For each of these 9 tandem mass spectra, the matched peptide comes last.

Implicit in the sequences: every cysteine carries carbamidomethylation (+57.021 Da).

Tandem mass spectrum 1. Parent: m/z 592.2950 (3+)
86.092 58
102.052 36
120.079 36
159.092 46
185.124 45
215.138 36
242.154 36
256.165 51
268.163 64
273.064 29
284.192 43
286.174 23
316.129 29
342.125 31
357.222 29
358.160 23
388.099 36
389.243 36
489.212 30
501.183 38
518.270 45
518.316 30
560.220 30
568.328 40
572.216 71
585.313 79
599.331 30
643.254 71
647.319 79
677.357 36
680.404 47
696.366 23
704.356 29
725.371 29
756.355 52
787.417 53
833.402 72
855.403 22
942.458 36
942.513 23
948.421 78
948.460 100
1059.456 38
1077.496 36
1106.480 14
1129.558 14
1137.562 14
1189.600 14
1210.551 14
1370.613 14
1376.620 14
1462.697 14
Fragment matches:
389.243: y3 +LEK
518.270: y4 +E
647.319: y5 +E
833.402: y6 +W
948.421: y7 +D
1376.620: y11
215.138: b2 +LT
286.174: b3 +A
585.313: b6 +LAD
942.458: b9 +LED
1059.456: y8-18
268.163: b3-18
680.404: b7-18
256.165: internal ALA
358.160: internal DLE
159.092: imm W
Assignment: LTALADLEDWEELEK
Confidence: confident, 99%
Modifications: none; Chemical formula: C79H123N17O29; Explained intensity: 38%; Bond coverage: 9 of 14; Protein's organism: Homo sapiens

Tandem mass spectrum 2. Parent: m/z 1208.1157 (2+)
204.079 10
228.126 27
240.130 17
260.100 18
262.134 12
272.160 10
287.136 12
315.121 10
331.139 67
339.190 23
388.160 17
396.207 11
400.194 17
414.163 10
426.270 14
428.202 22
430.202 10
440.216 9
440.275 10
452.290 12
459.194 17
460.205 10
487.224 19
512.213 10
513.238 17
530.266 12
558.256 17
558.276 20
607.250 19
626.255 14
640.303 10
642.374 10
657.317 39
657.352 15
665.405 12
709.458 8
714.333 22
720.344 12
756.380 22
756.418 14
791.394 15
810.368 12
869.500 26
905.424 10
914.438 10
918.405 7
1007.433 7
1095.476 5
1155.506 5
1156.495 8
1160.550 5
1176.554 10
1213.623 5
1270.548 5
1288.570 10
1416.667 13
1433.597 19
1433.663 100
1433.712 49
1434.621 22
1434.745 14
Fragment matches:
607.250: y5
720.344: y6 +L
791.394: y7 +A
905.424: y8 +N
1176.554: y11 +GIT
1433.663: y13 +PC
331.139: b3 +VAC
558.276: b5 +VQ
756.418: b7 +VV
869.500: b8 +I
640.303: b6-17
272.160: internal GIT
287.136: internal TNA
426.270: internal VQVV
Assignment: VACVQVVIIPCGITNALSEEDK
Confidence: probable, 90%
Modifications: only the fixed ones; Chemical formula: C103H175N27O35S2; Explained intensity: 34%; Bond coverage: 10 of 21; Protein's organism: Homo sapiens

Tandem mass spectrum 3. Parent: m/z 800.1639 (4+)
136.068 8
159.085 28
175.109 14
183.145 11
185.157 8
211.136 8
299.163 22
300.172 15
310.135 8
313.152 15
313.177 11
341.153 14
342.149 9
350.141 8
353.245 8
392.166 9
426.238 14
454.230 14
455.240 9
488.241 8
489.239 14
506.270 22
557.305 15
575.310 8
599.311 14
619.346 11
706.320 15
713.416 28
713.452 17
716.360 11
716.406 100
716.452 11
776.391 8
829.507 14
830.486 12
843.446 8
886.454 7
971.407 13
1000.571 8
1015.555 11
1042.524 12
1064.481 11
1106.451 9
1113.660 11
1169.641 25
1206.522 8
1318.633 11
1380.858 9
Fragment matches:
506.270: y4
619.346: y5 +L
716.406: y6 +P
829.507: y7 +L
1015.555: y8 +W
1169.641: y10 +PG
575.310: b5
489.239: y4-17
557.305: b5-18
Assignment: VAQLYADLDGGFSHAAWLLPGWLPLPSFR
Confidence: probable, 90%
Modifications: none; Chemical formula: C154H221N37O38; Explained intensity: 32%; Bond coverage: 7 of 28; Protein's organism: Homo sapiens

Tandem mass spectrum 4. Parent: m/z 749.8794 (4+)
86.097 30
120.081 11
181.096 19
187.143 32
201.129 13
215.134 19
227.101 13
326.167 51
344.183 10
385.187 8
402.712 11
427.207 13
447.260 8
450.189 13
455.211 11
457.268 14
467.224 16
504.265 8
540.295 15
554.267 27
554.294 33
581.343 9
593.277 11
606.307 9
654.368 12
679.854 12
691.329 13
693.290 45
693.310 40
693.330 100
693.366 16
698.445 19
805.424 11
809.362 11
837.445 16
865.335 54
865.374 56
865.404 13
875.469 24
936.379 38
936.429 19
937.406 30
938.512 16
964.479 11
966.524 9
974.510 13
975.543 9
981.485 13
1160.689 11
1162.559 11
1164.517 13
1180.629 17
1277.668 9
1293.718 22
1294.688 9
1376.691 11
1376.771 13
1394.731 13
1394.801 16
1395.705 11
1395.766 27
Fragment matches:
467.224: y3 +YER
693.330: y5 +PE
865.374: y7 +GD
1164.517: y10 +DIA
457.268: b4
1293.718: b12
1394.731: b13 +T
974.510: b18(2+)
540.295: b5-18
1160.689: b11-18
187.143: a2
344.183: internal LET
86.097: imm L/I
Assignment: TLLETLLGHSLDTPLDIDIAGDPEYER
Confidence: probable, 90%
Modifications: none; Chemical formula: C132H210N32O47; Explained intensity: 29%; Bond coverage: 8 of 26; Protein's organism: Homo sapiens

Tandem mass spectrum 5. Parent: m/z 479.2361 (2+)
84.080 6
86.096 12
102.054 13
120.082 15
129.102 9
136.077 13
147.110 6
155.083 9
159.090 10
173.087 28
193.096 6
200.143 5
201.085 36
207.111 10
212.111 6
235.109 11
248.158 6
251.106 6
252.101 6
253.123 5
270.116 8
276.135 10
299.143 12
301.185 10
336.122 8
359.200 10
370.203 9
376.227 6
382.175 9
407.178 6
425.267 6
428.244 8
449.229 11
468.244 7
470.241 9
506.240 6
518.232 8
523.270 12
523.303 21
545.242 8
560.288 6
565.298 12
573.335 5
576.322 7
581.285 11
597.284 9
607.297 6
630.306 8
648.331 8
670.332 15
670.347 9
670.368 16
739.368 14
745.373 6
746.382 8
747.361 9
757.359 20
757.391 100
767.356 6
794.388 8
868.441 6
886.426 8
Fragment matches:
147.110: y1 +K
248.158: y2 +T
376.227: y3 +Q
670.347: y5 +FF
757.391: y6 +S
886.426: y7 +E
201.085: b2 +AE
129.102: y1-18
739.368: y6-18
173.087: a2
470.241: p-18(2+)
382.175: internal SFF
84.080: imm K-17
102.054: imm E
120.082: imm F
Assignment: AESFFQTK
Confidence: confident, 99%
Modifications: none; Chemical formula: C44H64N10O14; Explained intensity: 39%; Bond coverage: 6 of 7; Protein's organism: Homo sapiens

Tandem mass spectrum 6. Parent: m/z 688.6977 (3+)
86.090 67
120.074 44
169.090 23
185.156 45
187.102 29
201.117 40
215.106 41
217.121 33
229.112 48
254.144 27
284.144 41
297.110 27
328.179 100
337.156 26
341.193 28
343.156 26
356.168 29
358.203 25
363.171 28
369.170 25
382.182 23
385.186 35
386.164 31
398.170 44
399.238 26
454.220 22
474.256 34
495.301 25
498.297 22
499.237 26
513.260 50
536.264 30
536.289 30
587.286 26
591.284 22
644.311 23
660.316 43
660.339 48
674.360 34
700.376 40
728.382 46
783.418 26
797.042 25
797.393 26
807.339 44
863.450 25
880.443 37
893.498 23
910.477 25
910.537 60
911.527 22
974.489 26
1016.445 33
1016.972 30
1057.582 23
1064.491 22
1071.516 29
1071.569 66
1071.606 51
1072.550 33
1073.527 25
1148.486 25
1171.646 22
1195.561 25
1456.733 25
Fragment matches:
474.256: y4
660.339: y5 +W
974.489: y8 +SNL
783.418: y15(2+)
386.164: b4
880.443: b10
Assignment: EGQALPVAGGLPSNLWEGLR
Confidence: probable, 90%
Modifications: none; Chemical formula: C92H146N26O28; Explained intensity: 9%; Bond coverage: 6 of 19; Protein's organism: Homo sapiens

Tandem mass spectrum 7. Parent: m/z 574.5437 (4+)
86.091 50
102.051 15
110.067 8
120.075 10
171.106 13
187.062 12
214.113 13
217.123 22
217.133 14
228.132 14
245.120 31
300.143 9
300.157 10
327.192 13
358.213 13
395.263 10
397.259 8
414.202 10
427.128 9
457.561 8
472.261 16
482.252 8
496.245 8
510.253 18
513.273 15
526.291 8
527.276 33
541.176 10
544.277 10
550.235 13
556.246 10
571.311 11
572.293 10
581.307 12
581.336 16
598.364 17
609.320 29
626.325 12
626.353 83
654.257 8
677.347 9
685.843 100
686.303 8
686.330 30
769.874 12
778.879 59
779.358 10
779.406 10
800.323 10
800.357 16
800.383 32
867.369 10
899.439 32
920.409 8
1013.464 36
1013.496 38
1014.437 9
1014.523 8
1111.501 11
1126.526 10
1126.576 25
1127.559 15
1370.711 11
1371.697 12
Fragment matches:
397.259: y3 +HIK
526.291: y4 +E
686.330: y5 +C
800.383: y6 +N
899.439: y7 +V
1013.496: y8 +N
1126.576: y9 +L
1370.711: y11 +PF
685.843: y11(2+)
457.561: y11(3+)
778.879: y13(2+) +GE
300.157: b3 +LGE
527.276: b5 +IN
626.353: b6 +V
677.347: y11-17(2+)
769.874: y13-18(2+)
510.253: b5-17
609.320: b6-17
358.213: internal PFL
414.202: internal GEIN
Assignment: LGEINVIGEPFLNVNCEHIK
Confidence: confident, 99%
Modifications: only the fixed ones; Chemical formula: C102H163N27O31S; Explained intensity: 49%; Bond coverage: 12 of 19; Protein's organism: Homo sapiens

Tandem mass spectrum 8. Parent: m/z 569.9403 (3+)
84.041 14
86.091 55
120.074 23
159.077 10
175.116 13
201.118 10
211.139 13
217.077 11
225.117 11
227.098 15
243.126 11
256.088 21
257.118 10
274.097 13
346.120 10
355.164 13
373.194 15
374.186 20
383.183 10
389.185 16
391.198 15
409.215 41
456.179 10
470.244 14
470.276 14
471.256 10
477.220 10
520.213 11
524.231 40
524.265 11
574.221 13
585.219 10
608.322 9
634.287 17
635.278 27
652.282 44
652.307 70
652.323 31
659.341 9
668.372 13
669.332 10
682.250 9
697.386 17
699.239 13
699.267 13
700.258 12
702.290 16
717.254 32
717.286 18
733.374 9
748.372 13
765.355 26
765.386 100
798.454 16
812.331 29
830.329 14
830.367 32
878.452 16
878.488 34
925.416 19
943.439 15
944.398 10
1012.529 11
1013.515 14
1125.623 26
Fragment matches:
175.116: y1 +R
409.215: y3 +FS
652.307: y5 +QD
765.386: y6 +L
878.488: y7 +L
717.254: b6
830.367: b7 +L
943.439: b8 +L
634.287: y5-18
635.278: y5-17
748.372: y6-17
374.186: y6-18(2+)
456.179: b4-17
585.219: b5-17
699.267: b6-18
812.331: b7-18
925.416: b8-18
Assignment: QQSEEDLLLQDFSR
Confidence: probable, 90%
Modifications: none; Chemical formula: C72H114N20O28; Explained intensity: 39%; Bond coverage: 6 of 13; Protein's organism: Homo sapiens

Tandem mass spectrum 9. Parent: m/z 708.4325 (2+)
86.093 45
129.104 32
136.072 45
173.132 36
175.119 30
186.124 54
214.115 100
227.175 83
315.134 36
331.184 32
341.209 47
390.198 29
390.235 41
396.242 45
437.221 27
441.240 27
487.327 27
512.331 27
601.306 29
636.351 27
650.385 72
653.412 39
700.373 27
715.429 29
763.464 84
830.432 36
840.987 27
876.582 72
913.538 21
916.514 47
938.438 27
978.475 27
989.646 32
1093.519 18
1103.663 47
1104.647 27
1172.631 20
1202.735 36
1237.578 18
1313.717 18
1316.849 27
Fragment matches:
487.327: y4
650.385: y5 +Y
763.464: y6 +I
989.646: y8 +LL
1103.663: y9 +N
1202.735: y10 +V
214.115: b2 +VN
186.124: a2
390.235: internal LIY
441.240: internal NVNL
86.093: imm L/I
136.072: imm Y
Assignment: VNVNLLIYLLNK
Confidence: confident, 99%
Modifications: none; Chemical formula: C67H114N16O17; Explained intensity: 39%; Bond coverage: 6 of 11; Protein's organism: Homo sapiens

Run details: The biological source of the sample is Homo sapiens. Deep one-shot shotgun proteome profiling of a human induced pluripotent stem cell line using a two-meter monolithic silica C18 capillary column without prefractionation. Measurements were done in triplicate to build a customized protein database; there are no experimental groups. The proteins underwent trypsin digestion. The mass spectrometer was TripleTOF 5600.